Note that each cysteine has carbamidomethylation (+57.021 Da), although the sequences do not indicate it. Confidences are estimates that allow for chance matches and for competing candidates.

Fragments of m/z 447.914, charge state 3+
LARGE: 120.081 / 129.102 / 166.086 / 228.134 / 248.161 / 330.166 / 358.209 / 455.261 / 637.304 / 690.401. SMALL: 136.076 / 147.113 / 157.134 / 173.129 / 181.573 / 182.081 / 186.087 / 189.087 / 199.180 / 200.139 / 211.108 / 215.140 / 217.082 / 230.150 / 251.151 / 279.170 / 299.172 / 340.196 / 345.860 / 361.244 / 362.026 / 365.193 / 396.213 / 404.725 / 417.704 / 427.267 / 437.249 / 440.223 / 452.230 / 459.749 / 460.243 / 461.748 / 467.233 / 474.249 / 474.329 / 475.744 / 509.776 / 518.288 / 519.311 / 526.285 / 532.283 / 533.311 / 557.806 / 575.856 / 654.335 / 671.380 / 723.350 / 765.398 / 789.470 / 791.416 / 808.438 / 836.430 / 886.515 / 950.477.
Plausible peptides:
1) VQHSNAKNAILF	very strong, 99%
Mods: none; Formula: C60H96N18O17; Calculated monoisotopic mass: 1340.7201 Da; Explained intensity: 37%; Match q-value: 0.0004; Protein: AP-2 complex subunit alpha-1 (AP2A1, O95782); Order not shown by the fragments: V1-Q2, N5-A6
Annotated peaks:
m/z 120.081: imm F
m/z 166.086: y1
m/z 200.139: a2
m/z 211.108: b2-NH3
m/z 228.134: b2
m/z 279.170: y2
m/z 299.172: int NAI
m/z 365.193: b3
m/z 427.267: int KNAI
m/z 437.249: y8-NH3²⁺
m/z 440.223: b8²⁺
m/z 452.230: b4
m/z 467.233: b9-NH3²⁺
m/z 475.744: b9²⁺
m/z 532.283: b10²⁺
m/z 557.806: y10²⁺
m/z 637.304: b6
m/z 765.398: b7
m/z 950.477: b9

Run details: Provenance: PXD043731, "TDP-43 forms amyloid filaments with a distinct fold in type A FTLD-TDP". The biological material was derived from Homo sapiens. The sample was digested using chymotrypsin. The spectra come from Orbitrap Eclipse, and fragmentation was by HCD.